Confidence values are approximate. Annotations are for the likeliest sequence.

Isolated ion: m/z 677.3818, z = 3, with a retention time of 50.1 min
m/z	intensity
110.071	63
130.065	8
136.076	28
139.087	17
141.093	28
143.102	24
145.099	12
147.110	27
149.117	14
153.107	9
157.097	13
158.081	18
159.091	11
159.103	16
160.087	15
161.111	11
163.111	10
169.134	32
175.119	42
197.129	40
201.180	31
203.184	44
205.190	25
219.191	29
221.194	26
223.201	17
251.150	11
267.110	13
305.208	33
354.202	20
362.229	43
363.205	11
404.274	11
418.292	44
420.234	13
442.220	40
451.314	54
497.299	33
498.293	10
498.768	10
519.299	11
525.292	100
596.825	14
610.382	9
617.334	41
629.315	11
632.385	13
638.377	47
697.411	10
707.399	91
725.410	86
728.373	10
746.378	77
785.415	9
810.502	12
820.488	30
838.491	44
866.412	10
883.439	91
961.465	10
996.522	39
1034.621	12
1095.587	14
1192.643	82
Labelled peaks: 110.071 -> H immonium, 136.076 -> Y immonium, 169.134 -> int(PV-28), 175.119 -> y1, 197.129 -> int(PV), 251.150 -> int(IH), 267.110 -> int(HE), 362.229 -> b1, 442.220 -> y7^2+, 497.299 -> a2, 498.768 -> y8^2+, 525.292 -> b2, 596.825 -> y10^2+, 610.382 -> a3, 617.334 -> y5, 638.377 -> b3, 697.411 -> a4, 707.399 -> b10^2+, 725.410 -> b4, 728.373 -> y6-18, 746.378 -> y6, 810.502 -> a5, 820.488 -> b5-18, 838.491 -> b5, 866.412 -> y7-17, 883.439 -> y7, 996.522 -> y8, 1034.621 -> b7, 1095.587 -> y9, 1192.643 -> y10
Interpretation: [+304.2054]-GYISIPVIHEQNVTR
Match probability: 0.99
Modified residues: an iTRAQ 8-plex tag on the N-terminus | Molecular formula: C84[13C]7H148N25[15N]O26 | Calculated mass: 2029.1263 Da | Precursor error: -1.4 ppm | Explained intensity: 64% | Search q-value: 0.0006 | Taxon: Sus scrofa | Neutral mass: 2029.124 Da

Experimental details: The sample was obtained from Sus scrofa domesticus. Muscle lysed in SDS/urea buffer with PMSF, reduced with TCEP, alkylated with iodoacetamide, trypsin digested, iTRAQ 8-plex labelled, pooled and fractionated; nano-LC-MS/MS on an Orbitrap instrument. Recorded for this sample: run type: fraction series; strain: Duroc x Landrace x Large White crossbred; material: longissimus dorsi skeletal muscle; multiplexed diets: control (1.31% lysine), lysine deficiency (0.83% lysine), lysine rescue, pooled reference; fraction: 8. The proteins underwent trypsin digestion. Instrument = Orbitrap Fusion; fragmentation = HCD.